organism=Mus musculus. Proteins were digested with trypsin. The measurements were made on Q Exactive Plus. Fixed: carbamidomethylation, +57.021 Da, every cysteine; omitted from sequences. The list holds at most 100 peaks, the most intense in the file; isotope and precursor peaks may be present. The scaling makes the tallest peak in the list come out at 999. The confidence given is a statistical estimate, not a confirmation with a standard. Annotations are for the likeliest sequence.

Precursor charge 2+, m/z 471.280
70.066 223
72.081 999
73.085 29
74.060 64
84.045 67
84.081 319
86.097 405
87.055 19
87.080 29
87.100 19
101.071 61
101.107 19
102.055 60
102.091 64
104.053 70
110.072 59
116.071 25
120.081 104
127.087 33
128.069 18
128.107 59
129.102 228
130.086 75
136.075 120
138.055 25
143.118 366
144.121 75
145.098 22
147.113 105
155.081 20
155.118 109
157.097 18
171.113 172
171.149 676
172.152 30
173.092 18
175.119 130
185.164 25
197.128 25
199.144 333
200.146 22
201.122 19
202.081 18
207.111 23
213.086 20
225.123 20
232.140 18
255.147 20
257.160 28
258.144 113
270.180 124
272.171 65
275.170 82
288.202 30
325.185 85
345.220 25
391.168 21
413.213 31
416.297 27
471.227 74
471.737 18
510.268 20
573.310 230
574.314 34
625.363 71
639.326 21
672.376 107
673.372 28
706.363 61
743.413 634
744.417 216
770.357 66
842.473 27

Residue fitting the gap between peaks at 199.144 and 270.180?
Between the peaks lies a gap of 71.036, matching alanine (A), for which the residue mass is 71.037.

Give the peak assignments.
Imm-V: 72.081
Imm-V M+1: 73.085
Imm-L/I: 86.097
Imm-N: 87.055
Imm-L/I M+1: 87.100
internal-VA-CO: 143.118
internal-VA-CO M+1: 144.121
internal-VA: 171.113
a2+: 171.149
a2+ M+1: 172.152
y1+: 175.119
b2+: 199.144
b2+ M+1: 200.146
y2+: 232.140
b3+: 270.180
y3+: 345.220
y5+: 573.310
y5+ M+1: 574.314
y6+: 672.376
y7+: 743.413
y7+ M+1: 744.417
y8+: 842.473

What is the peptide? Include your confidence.
  VVAVNNIGR (confident, 99%)

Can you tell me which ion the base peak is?
For m/z 72.081, the assignment is Imm-V: the immonium ion of valine.

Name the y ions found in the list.
y1, y2, y3, y5, y6, y7 and y8.

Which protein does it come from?
Receptor-type tyrosine-protein phosphatase delta (Ptprd, Q64487), residues 393 to 401.

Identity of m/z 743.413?
That's y7+ at m/z 743.413, in other words the last 7 residues (AVNNIGR), charge 1+.